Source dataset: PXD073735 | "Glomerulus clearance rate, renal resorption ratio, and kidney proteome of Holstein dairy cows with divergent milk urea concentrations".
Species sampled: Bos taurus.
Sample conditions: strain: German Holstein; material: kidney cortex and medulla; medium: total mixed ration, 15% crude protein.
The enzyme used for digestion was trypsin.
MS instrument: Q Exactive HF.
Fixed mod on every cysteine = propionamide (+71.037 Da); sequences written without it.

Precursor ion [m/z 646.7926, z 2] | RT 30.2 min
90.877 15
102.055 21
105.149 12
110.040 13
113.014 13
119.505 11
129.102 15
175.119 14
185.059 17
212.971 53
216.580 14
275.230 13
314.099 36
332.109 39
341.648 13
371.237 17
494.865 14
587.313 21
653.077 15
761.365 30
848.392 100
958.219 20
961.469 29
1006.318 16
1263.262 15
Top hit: DSEISCSEPVR
How sure: 0.99
Precursor mass error: -0.6 ppm
Matched intensity: 56%
Source protein: Epithelial cell adhesion molecule (EPCAM, Q3T0L5)
Protein positions: 130-140
Taxon: Bos taurus
Measured neutral mass: 1291.571 Da
Ions assigned: 102.055 is immonium E; 175.119 is y(1); 185.059 is b(2)-18; 314.099 is b(3)-18; 332.109 is b(3); 371.237 is y(3); 587.313 is y(5); 761.365 is y(6); 848.392 is y(7); 961.469 is y(8)